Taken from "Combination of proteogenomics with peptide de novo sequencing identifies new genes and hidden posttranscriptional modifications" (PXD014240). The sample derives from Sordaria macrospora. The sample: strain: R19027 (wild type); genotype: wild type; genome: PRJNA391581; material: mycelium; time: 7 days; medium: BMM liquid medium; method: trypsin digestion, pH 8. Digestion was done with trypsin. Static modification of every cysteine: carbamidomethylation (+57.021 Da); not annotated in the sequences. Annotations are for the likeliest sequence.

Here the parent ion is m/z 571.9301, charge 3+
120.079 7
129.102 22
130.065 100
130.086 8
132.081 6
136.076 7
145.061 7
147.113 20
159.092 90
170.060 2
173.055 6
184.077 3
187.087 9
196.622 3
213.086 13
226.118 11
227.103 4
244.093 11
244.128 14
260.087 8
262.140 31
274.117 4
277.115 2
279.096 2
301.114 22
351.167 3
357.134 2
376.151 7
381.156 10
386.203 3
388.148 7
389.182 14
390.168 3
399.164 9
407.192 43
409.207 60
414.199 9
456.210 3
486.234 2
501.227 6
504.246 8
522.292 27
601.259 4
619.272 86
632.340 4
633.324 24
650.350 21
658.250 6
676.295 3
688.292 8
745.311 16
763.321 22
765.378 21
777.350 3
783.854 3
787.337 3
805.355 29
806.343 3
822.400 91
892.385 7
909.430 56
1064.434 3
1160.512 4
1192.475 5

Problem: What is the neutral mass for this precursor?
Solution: The value is 1712.768 Da, the product of (m/z − 1.00728) and 3.

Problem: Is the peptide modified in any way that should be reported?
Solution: No, there is none to report.

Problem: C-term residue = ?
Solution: Lysine, symbol K.

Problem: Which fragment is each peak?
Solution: 120.079 is imm(F), 129.102 is y1-H2O, 130.086 is y1-NH3, 136.076 is imm(Y), 145.061 is internal SG, 147.113 is y1, 159.092 is imm(W), 173.055 is internal GD, 213.086 is internal PD, 226.118 is b2-H2O, 227.103 is b2-NH3, 244.093 is internal DQ, 244.128 is b2, 260.087 is internal SGD, 262.140 is y2, 274.117 is internal WS, 279.096 is internal DY, 301.114 is internal GDQ, 376.151 is internal DYP, 388.148 is internal SGDQ, 389.182 is b3-H2O, 390.168 is b3-NH3, 399.164 is internal PDW, 407.192 is b3, 409.207 is y3, 414.199 is internal GDQI, 486.234 is b4-H2O, 504.246 is b4, 522.292 is y4, 601.259 is b5-H2O, 619.272 is b5, 632.340 is y5-H2O, 633.324 is y5-NH3, 650.350 is y5, 658.250 is internal PDWSGD, 765.378 is y6, 787.337 is b6-H2O, 805.355 is b6, 822.400 is y7, 892.385 is b7, 909.430 is y8, 1064.434 is b9

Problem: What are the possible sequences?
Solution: KDYPDWSGDQIFDK [0.99]